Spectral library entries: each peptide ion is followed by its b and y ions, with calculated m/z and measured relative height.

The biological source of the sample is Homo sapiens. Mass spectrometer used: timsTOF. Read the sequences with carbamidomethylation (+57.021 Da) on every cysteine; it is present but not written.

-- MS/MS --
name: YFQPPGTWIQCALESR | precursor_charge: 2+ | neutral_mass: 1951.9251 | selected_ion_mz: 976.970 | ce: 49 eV
262.151 [61] (y_2)
311.139 [73] (b_2)
391.194 [58] (y_3)
439.198 [81] (b_3)
504.278 [44] (y_4)
536.250 [50] (b_4)
575.315 [100] (y_5)
633.303 [27] (b_5)
735.345 [68] (y_6)
791.372 [51] (b_7)
863.404 [63] (y_7)
976.488 [47] (y_8)
977.452 [18] (b_8)
1090.536 [44] (b_9)
1162.567 [27] (y_9)
1263.615 [31] (y_10)
1320.636 [8] (y_11)
1417.689 [7] (y_12)
1514.742 [73] (y_13)

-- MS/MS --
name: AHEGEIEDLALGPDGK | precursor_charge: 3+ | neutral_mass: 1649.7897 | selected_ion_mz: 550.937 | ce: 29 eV
204.134 [55] (y_2)
319.161 [63] (y_3)
338.146 [47] (b_3)
395.167 [50] (b_4)
416.214 [40] (y_4)
441.185 [56] (b_8²⁺)
473.235 [57] (y_5)
524.210 [53] (b_5)
586.320 [37] (y_6)
637.294 [45] (b_6)
657.357 [42] (y_7)
766.337 [29] (b_7)
881.364 [100] (b_8)
885.468 [41] (y_9)
994.448 [8] (b_9)
1014.510 [40] (y_10)
1065.485 [63] (b_10)

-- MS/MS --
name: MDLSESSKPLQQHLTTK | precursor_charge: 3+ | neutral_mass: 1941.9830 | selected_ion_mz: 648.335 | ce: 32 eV
247.075 [23] (b_2)
349.208 [28] (y_3)
447.191 [21] (b_4)
462.292 [34] (y_4)
599.351 [23] (y_5)
608.798 [24] (b_11²⁺)
684.386 [21] (y_12²⁺)
748.907 [23] (y_13²⁺)
792.423 [100] (y_14²⁺)
848.965 [40] (y_15²⁺)
855.468 [19] (y_7)
975.445 [3] (b_9)
1065.605 [24] (y_9)

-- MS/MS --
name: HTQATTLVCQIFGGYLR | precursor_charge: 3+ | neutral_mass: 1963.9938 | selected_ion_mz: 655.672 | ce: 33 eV
288.203 [41] (y_2)
377.198 [100] (b_7²⁺)
413.235 [81] (y_7²⁺)
508.288 [29] (y_4)
539.257 [42] (b_5)
557.279 [73] (y_9²⁺)
565.309 [68] (y_5)
640.305 [50] (b_6)
712.378 [49] (y_6)
753.389 [34] (b_7)
825.462 [49] (y_7)
852.457 [34] (b_8)
953.520 [20] (y_8)
1012.488 [71] (b_9)
1113.551 [30] (y_9)
1253.631 [41] (b_11)

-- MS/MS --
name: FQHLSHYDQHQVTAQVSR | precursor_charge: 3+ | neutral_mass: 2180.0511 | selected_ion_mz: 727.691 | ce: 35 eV
276.134 [28] (b_2)
413.193 [51] (b_3)
526.277 [29] (b_4)
560.315 [20] (y_5)
577.307 [51] (y_10²⁺)
613.309 [34] (b_5)
647.292 [43] (b_10²⁺)
661.363 [16] (y_6)
711.321 [49] (b_11²⁺)
716.352 [100] (y_12²⁺)
750.368 [36] (b_6)
760.431 [25] (y_7)
760.855 [41] (b_12²⁺)
784.882 [50] (y_13²⁺)
884.940 [52] (y_15²⁺)
888.490 [17] (y_8)
953.469 [11] (y_16²⁺)
1028.458 [24] (b_8)
1156.517 [9] (b_9)

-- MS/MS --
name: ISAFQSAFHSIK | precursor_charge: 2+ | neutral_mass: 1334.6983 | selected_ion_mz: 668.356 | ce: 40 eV
347.229 [82] (y_3)
631.356 [92] (y_5)
789.425 [97] (y_7)
917.484 [100] (y_8)
1064.552 [65] (y_9)

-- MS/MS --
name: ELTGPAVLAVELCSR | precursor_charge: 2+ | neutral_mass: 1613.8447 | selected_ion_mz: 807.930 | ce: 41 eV
243.134 [54] (b_2)
401.203 [32] (b_4)
422.182 [29] (y_3)
535.266 [41] (y_4)
569.293 [59] (b_6)
664.308 [37] (y_5)
668.361 [16] (b_7)
763.377 [100] (y_6)
781.445 [55] (b_8)
834.414 [97] (y_7)
852.483 [8] (b_9)
947.498 [58] (y_8)
951.551 [20] (b_10)
1046.566 [16] (y_9)
1117.603 [19] (y_10)
1214.656 [21] (y_11)
1271.678 [49] (y_12)
1372.725 [29] (y_13)